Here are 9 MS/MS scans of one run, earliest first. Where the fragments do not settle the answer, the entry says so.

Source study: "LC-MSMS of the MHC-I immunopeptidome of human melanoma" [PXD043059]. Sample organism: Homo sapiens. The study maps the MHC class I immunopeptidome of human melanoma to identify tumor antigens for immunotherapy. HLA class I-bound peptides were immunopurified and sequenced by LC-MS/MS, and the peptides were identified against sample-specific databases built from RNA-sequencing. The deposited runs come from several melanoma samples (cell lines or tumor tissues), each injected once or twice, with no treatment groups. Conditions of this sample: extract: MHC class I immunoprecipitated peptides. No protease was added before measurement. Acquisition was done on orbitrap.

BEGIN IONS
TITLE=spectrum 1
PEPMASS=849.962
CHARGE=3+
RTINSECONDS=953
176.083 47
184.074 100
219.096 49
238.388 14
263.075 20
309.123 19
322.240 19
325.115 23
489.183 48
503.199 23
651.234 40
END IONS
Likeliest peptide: unknown

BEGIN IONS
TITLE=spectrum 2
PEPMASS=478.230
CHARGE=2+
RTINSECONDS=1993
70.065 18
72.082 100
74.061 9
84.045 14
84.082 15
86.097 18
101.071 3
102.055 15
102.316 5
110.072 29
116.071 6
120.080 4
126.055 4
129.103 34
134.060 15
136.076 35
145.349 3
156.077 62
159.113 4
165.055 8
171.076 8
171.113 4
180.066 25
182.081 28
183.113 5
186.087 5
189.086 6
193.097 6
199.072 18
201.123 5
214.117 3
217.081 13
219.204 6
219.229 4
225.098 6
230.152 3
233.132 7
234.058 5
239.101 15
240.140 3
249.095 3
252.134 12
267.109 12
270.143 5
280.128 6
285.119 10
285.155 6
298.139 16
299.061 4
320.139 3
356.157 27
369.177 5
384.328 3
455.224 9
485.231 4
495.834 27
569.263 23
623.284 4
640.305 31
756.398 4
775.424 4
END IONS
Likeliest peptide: ESVANVAEH
Conf.: 0.99
Not ruled out: n/a
Cleavages seen: 7 of 8
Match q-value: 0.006
Protein: Epidermal growth factor receptor kinase substrate 8 (EPS8, Q12929)
Residues: 458-466
Explained peaks: 72.08 [immonium V], 84.05 [immonium E-H2O], 102.06 [a1], 110.07 [immonium H], 156.08 [y1], 171.11 [int. VA], 186.09 [int. AN], 189.09 [a2], 199.07 [b2-H2O], 214.12 [int. NV], 217.08 [b2], 267.11 [y2-H2O], 285.12 [y2], 285.16 [int. VAN], 298.14 [b3-H2O], 356.16 [y3], 369.18 [b4-H2O], 455.22 [y4], 569.26 [y5], 623.28 [y6-NH3], 640.31 [y6]

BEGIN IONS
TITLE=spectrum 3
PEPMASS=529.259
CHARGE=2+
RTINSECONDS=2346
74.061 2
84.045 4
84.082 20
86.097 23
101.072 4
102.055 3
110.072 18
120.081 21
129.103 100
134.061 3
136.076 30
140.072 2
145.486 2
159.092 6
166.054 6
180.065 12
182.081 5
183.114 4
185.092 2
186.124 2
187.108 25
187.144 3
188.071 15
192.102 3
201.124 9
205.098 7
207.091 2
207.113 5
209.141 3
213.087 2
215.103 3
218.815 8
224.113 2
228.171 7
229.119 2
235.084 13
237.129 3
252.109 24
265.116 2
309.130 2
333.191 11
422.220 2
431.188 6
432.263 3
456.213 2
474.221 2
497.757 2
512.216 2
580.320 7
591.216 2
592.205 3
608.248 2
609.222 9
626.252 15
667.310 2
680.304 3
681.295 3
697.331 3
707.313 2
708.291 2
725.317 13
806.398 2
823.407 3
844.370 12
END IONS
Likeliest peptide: NHGTTDVKW
Conf.: 0.95
Not ruled out: n/a
Cleavages seen: 5 of 8
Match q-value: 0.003
Protein: Centrosomal protein of 192 kDa (CEP192, Q8TEP8)
Residues: 2298-2306
Explained peaks: 74.06 [immonium T], 84.08 [immonium K-NH3], 110.07 [immonium H], 159.09 [immonium W], 205.10 [y1], 224.11 [a2], 235.08 [b2-NH3], 252.11 [b2], 309.13 [b3], 333.19 [y2], 432.26 [y3], 608.25 [b6-H2O], 609.22 [b6-NH3], 626.25 [b6], 707.31 [b7-H2O], 708.29 [b7-NH3], 725.32 [b7], 806.40 [y7]

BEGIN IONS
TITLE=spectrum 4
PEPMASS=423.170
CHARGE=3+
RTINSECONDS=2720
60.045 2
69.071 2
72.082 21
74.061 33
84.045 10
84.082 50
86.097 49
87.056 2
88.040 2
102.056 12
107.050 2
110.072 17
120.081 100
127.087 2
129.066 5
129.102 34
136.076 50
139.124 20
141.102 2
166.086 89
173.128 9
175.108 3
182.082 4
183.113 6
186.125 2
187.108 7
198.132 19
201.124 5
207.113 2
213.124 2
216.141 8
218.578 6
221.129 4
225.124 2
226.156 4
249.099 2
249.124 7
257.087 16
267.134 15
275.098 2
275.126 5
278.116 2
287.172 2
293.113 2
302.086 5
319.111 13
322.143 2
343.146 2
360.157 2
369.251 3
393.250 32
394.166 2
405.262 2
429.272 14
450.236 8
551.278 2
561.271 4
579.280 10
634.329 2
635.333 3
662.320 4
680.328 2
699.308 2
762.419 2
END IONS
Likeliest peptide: no reliable match

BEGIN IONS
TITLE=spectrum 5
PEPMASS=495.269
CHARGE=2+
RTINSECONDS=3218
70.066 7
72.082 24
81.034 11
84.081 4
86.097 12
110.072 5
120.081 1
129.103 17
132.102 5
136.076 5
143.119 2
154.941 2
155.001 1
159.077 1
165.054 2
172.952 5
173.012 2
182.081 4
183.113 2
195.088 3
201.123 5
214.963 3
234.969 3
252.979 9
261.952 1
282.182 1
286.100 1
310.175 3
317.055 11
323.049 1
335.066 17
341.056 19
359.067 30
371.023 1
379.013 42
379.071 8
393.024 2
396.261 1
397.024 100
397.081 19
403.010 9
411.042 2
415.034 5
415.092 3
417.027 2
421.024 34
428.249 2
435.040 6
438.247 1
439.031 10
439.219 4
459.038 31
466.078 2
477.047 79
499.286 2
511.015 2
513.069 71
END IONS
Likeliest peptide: no confident match

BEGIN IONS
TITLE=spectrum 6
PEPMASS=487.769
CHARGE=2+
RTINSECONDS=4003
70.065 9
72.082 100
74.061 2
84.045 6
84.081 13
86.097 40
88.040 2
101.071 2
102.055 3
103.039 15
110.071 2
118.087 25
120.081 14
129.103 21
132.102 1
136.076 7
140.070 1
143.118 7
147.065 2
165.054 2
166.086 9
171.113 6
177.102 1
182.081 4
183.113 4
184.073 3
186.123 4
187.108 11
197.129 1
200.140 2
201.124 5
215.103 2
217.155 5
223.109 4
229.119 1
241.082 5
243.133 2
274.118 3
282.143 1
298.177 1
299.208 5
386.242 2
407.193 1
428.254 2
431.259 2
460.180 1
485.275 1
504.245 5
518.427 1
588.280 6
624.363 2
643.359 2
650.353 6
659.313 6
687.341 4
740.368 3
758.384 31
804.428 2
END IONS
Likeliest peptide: VAKSWADVV
Conf.: 0.90
Not ruled out: n/a
Cleavages seen: 6 of 8
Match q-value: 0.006
Protein: Proliferation marker protein Ki-67 (MKI67, P46013)
Residues: 657-665
Explained peaks: 72.08 [immonium V], 84.08 [immonium K-NH3], 88.04 [immonium D], 118.09 [y1], 143.12 [a2], 171.11 [b2], 187.11 [int. DV-CO], 200.14 [int. AK], 215.10 [int. DV], 217.16 [y2], 274.12 [int. SW], 299.21 [b3], 386.24 [b4], 643.36 [b6], 740.37 [b7-H2O], 758.38 [b7], 804.43 [y7]

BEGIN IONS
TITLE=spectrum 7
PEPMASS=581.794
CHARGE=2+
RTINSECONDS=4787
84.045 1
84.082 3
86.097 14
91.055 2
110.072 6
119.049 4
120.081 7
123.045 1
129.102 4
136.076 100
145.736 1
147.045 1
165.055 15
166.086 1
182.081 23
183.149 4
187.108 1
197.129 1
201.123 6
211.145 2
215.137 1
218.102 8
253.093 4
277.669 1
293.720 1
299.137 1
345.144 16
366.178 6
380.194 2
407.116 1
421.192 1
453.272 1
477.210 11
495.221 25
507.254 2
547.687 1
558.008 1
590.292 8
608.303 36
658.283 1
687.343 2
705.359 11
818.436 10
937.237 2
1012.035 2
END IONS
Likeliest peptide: ELHDIPIYY
Conf.: 0.95
Not ruled out: n/a
Cleavages seen: 6 of 8
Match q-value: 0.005
Protein: Cleavage and polyadenylation specificity factor subunit 3 (CPSF3, Q9UKF6)
Residues: 262-270
Explained peaks: 84.05 [immonium E-H2O], 86.10 [immonium L/I], 110.07 [immonium H], 136.08 [immonium Y], 182.08 [y1], 183.15 [int. IP-CO], 211.15 [int. IP], 215.14 [a2], 253.09 [int. HD], 345.14 [y2], 366.18 [int. LHD], 380.19 [b3], 477.21 [b4-H2O], 495.22 [b4], 590.29 [b5-H2O], 608.30 [b5], 687.34 [b6-H2O], 705.36 [b6], 818.44 [b7]

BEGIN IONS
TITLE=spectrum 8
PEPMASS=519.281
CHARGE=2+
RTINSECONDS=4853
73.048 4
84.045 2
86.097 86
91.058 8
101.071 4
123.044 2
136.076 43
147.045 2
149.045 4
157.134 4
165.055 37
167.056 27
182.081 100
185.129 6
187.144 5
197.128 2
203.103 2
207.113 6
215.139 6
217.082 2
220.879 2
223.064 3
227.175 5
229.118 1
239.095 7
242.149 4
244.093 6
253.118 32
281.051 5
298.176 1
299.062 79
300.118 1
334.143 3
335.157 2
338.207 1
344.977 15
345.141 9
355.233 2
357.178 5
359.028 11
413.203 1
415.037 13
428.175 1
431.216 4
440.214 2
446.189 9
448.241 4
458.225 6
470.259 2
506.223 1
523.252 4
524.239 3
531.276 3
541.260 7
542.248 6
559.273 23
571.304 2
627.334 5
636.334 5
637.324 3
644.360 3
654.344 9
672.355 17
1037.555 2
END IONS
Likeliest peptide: IIQDTTISF
Conf.: 0.60
Not ruled out: IQDTTISFL [0.30]
More than one sequence is compatible with the scan.
Explained peaks for the first candidate: 84.05 [immonium Q-NH3], 86.10 [immonium L/I], 101.07 [immonium Q], 227.18 [b2], 253.12 [y2], 338.21 [b3-NH3], 345.14 [int. QDT], 355.23 [b3], 357.18 [int. IQD], 431.22 [int. DTTI], 446.19 [int. QDTT], 458.23 [int. IQDT], 470.26 [b4], 571.30 [b5], 644.36 [a6], 654.34 [b6-H2O], 672.36 [b6], 1037.56 [p]

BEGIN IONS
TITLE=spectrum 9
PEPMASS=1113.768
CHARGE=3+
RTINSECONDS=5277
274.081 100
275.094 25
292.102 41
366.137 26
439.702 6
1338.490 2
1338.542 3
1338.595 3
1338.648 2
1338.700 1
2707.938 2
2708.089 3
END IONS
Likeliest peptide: no reliable match